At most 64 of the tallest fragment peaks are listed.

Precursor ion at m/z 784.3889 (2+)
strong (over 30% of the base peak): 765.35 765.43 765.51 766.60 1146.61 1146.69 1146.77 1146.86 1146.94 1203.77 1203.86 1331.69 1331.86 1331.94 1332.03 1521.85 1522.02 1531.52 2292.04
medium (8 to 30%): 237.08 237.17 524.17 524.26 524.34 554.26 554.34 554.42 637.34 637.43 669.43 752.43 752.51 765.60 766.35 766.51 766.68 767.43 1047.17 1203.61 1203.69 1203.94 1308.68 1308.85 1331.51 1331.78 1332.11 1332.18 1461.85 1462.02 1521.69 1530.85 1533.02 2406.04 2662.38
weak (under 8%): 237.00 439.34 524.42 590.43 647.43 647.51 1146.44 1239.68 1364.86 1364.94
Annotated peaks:
ion	m/z
b2	237.08
b9-H2O^2	524.42
y6	590.43
y11	1146.77
b12	1308.68
y12	1331.86
Top candidate: HVK[Carbamidomethyl]PTNEDSEGGIK
Probability: 10%
Other possibilities: HVKPTNE[Carbamidomethyl]DSEGGIK 10%; HVKPTNED[Carbamidomethyl]SEGGIK 5%; HVKPTNEDSE[Carbamidomethyl]GGIK 5%; none of these 70%
Localization is not certain.
Precursor neutral mass: 1566.763 Da

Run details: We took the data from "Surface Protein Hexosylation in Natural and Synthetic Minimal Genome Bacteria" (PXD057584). Species in the dataset: Mycoplasmoides genitalium G37 and Mycoplasma mycoides subsp. capri str. GM12. Protein cleavage by trypsin. The measurements were made on LTQ Orbitrap Velos Pro. Fragment tolerance: 0.5 m/z.